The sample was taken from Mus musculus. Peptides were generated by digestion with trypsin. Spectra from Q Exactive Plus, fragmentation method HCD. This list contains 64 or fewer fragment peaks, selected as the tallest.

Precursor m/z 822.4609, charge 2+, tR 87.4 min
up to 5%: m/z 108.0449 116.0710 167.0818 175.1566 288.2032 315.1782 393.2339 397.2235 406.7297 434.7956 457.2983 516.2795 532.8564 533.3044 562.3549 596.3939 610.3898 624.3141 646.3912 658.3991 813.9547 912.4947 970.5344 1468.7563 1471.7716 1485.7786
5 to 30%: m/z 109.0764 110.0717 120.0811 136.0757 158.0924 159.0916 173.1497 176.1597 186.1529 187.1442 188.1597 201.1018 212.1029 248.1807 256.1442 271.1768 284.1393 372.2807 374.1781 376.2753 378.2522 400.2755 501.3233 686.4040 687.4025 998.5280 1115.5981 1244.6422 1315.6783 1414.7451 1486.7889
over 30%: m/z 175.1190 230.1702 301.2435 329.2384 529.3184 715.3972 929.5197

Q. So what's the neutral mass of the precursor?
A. First m/z − 1.00728, then × 2: 1642.907 Da.

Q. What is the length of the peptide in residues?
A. The peptide is 12 residues long.

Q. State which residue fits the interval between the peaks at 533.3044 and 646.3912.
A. Gap of 113.0868 observed, consistent with residue mass 113.0841 for leucine or isoleucine (L/I).

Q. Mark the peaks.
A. 230.17 [whole tag] | 529.32 [b3] | 329.24 [b1] | 175.12 [y1] | 301.24 [a1] | 715.40 [b4] | 929.52 [y8] | 400.28 [b2] | 1115.60 [y9] | 159.09 [imm W] | 284.14 [int(WP)] | 1315.68 [y11] | 501.32 [a3] | 687.40 [a4] | 158.09 [y1-NH3] | 256.14 [int(WP-CO)] | 271.18 [y2-NH3] | 998.53 [b6] | 372.28 [a2] | 1244.64 [y10] | 912.49 [y8-NH3] | 533.30 [y5] | 397.22 [int(PWL)] | 288.20 [y2] | 970.53 [a6] | 646.39 [y6] | 516.28 [y5-NH3]

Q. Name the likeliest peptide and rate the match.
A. [TMT6plex]-VAEWPWLSGTIR (confidence 90%)

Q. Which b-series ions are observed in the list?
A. b1, b2, b3, b4 and b6.

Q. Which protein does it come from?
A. Lysine-specific demethylase 3A (Kdm3a, Q6PCM1), residues 38 to 49.

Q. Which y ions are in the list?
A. y1, y2, y5, y6, y8, y9, y10 and y11.